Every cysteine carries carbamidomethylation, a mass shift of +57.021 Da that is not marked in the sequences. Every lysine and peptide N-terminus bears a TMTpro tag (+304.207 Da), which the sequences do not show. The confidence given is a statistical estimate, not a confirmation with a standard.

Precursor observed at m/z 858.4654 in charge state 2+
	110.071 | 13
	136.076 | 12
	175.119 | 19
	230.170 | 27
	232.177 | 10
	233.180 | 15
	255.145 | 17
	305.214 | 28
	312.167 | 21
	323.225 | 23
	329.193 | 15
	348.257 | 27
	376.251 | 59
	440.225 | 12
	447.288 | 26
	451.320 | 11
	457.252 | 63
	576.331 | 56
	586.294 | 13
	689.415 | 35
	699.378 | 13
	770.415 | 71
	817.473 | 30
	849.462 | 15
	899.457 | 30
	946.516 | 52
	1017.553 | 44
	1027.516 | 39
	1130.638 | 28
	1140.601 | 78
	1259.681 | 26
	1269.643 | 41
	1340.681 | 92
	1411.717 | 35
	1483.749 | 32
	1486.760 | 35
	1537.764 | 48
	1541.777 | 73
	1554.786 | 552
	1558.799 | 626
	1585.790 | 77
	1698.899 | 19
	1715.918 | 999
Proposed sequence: AAELQEALEQGPR - 99%
Formula: C67[13C]7H123N19[15N]2O25
Precursor error: -0.7 ppm
Intensity explained: 55%
Cleavages seen: 11 of 12
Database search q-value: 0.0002
Protein's organism: Rattus norvegicus
Measured neutral mass: 1714.916 Da
Residues whose order the peaks leave open: G11-P12
Fragment annotation: 175.119 -> y1, 255.145 -> y2-17, 305.214 -> cleaved tag, 312.167 -> y3-17, 329.193 -> y3, 348.257 -> a1, 376.251 -> b1, 440.225 -> y4-17, 447.288 -> b2, 457.252 -> y4, 576.331 -> b3, 586.294 -> y5, 689.415 -> b4, 699.378 -> y6, 770.415 -> y7, 817.473 -> b5, 849.462 -> p-18^2+, 899.457 -> y8, 946.516 -> b6, 1017.553 -> b7, 1027.516 -> y9, 1130.638 -> b8, 1140.601 -> y10, 1259.681 -> b9, 1269.643 -> y11, 1340.681 -> y12, 1715.918 -> p

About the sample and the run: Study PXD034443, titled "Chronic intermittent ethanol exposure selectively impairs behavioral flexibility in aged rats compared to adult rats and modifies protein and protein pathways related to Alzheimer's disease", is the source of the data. The material is from Rattus norvegicus. Conditions of this sample: material: hippocampus; time: aged (70 weeks old at start); tmt mix: ethanol gavage and water gavage rats; fraction: 16. The proteins had been digested by trypsin. Data were collected on Q Exactive HF.